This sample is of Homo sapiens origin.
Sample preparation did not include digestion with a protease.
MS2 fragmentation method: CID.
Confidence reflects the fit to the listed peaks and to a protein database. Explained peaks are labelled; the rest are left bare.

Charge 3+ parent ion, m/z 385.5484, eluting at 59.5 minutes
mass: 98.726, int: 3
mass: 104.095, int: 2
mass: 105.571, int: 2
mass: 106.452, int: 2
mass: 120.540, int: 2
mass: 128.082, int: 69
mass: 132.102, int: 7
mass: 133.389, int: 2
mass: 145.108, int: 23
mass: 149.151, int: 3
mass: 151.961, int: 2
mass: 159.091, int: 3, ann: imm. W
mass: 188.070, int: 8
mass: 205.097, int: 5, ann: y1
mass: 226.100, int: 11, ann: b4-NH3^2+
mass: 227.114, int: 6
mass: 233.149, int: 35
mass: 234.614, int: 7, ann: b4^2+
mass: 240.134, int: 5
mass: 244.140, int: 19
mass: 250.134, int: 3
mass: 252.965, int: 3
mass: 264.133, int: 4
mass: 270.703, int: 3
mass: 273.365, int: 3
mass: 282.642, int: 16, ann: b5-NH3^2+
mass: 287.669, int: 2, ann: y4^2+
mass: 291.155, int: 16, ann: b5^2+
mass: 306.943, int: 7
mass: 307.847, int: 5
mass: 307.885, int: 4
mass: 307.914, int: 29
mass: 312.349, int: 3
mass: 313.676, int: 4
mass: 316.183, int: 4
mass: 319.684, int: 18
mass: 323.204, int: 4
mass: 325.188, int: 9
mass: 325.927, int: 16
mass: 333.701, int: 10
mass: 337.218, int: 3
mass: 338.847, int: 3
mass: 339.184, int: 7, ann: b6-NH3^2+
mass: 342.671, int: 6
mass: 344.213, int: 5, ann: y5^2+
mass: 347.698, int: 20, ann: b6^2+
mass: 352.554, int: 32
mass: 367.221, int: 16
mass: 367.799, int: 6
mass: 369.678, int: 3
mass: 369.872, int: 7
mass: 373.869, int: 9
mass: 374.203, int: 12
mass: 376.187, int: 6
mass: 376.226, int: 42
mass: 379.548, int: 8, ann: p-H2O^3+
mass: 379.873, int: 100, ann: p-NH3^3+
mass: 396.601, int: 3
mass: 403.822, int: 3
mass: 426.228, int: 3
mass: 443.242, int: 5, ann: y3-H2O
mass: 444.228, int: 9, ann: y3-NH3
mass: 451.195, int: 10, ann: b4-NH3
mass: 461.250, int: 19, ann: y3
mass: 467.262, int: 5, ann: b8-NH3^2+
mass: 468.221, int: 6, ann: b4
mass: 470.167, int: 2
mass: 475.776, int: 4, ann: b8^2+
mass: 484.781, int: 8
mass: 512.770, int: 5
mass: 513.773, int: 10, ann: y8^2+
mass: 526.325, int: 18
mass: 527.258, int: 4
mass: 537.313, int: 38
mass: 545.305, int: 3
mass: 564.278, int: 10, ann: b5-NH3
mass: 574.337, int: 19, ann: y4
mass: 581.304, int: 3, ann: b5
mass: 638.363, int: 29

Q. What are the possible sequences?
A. KSHDLIQKW (prob. 99%)

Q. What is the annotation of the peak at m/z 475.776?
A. At m/z 475.776: b8^2+, corresponding to the first 8 residues (KSHDLIQK), charge 2+.